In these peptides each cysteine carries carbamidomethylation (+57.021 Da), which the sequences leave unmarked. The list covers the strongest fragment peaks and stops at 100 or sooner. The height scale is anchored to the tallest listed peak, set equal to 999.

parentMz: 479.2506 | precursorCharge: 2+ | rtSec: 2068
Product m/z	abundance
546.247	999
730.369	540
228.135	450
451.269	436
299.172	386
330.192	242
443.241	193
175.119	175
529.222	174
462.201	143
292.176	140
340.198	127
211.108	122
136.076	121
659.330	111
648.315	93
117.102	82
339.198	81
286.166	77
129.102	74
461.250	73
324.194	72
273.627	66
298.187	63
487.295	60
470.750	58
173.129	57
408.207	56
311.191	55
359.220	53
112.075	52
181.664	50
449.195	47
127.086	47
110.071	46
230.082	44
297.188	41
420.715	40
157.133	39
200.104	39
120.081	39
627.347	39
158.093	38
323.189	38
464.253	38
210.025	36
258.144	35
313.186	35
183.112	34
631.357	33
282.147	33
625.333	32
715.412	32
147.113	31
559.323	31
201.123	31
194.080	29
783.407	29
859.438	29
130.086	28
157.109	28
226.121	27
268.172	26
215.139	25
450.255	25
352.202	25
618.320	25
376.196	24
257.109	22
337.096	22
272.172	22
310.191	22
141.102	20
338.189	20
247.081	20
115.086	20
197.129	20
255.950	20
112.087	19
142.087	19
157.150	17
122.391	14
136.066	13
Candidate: VQAIPGGCR
Probability: 99%
Precursor mass error: +0.5 ppm
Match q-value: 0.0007
Protein: Uncharacterized protein Rv2574 (Rv2574, P9WL87)
Neutral mass: 956.487 Da
Annotation:
| m/z | ion |
|---|---|
| 546.247 | y_5 |
| 730.369 | y_7 |
| 228.135 | b_2 |
| 299.172 | b_3 |
| 175.119 | y_1 |
| 529.222 | y_5-NH3 |
| 211.108 | b_2-NH3 |
| 659.330 | y_6 |
| 273.627 | y_5^2 |
| 449.195 | y_4 |
| 200.104 | internal-QA |
| 158.093 | y_1-NH3 |
| 313.186 | internal-QAI |
| 282.147 | b_3-NH3 |
| 157.109 | y_1-H2O |
| 112.087 | imm(R-NH3) |

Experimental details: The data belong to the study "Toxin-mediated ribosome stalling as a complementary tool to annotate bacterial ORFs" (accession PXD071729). In terms of species, the sample is from Mycobacterium tuberculosis H37Rv. Protease: trypsin. The instrument was Orbitrap Eclipse.